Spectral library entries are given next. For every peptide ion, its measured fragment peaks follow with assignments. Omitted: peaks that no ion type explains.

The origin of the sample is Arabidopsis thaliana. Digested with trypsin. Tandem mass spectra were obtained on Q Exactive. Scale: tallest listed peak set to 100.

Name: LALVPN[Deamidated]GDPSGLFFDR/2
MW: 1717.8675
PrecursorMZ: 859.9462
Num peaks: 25
120.082 5 immonium F
157.134 7 a2
175.120 14 y1
185.130 51 b2
185.166 10 internal LV-CO
213.088 3 internal PN[Deamidated]
213.161 5 internal LV
270.110 1 internal PN[Deamidated]G
284.198 4 internal ALV
298.214 67 b3
369.289 10 a4
385.137 28 internal PN[Deamidated]GD
397.283 2 b4
584.284 5 y4
652.803 1 y12-H2O++
661.808 48 y12++
711.343 1 y13++
754.391 3 y6
920.464 1 y8-H2O
938.478 100 y8
1053.509 2 y9
1110.523 19 y10
1225.553 15 y11
1304.600 14 y12-H2O
1322.608 66 y12
Conf.: 0.99

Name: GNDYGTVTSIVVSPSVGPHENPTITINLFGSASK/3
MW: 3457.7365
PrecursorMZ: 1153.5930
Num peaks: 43
120.082 21 immonium F
129.103 10 y1-H2O
136.077 39 immonium Y
172.072 10 b2
201.125 17 internal TV
234.145 20 y2
287.101 59 b3
302.172 9 internal TVT
392.214 10 y4
401.243 10 internal VTSI
449.239 52 y5
590.221 9 b6-H2O
591.212 9 b6-NH3
596.309 48 y6
689.292 37 b7-H2O
690.281 18 b7-NH3
707.300 20 b7
709.387 21 y7
823.436 50 y8
941.995 34 y18++
991.503 10 y19++
1035.038 9 y20++
1035.531 20 y20++ iso1
1037.571 57 y10
1083.572 81 y21++
1118.569 28 y22-NH3++
1127.092 100 y22++
1176.631 58 y23++
1217.633 10 y24-NH3++
1226.161 79 y24++
1282.686 21 y25++
1317.693 9 y26-NH3++
1326.208 40 y26++
1348.755 68 y13
1376.749 71 y27++
1426.273 9 y28++
1462.780 20 y14
1463.792 24 y14 iso1
1591.824 18 y15
1825.943 9 y17
1882.959 34 y18
2166.121 21 y21
2253.162 21 y22
Conf.: 0.99

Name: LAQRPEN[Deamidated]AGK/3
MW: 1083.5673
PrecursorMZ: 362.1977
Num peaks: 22
129.103 100 y1-H2O
130.087 54 y1-NH3
147.113 78 y1
157.134 49 a2
185.129 18 b2
186.124 19 y2-H2O
187.109 6 y2-NH3
204.135 54 y2
235.145 4 b4++
258.145 11 y3-NH3
275.172 64 y3
356.205 19 internal AQR
386.702 5 y7++
390.201 16 y4
441.727 4 y8-H2O++
442.220 15 y8-NH3++
450.733 32 y8++
477.243 5 y9-H2O++
486.252 65 y9++
511.263 13 internal QRPE
616.294 15 y6
755.361 4 y7-NH3
Conf.: 0.99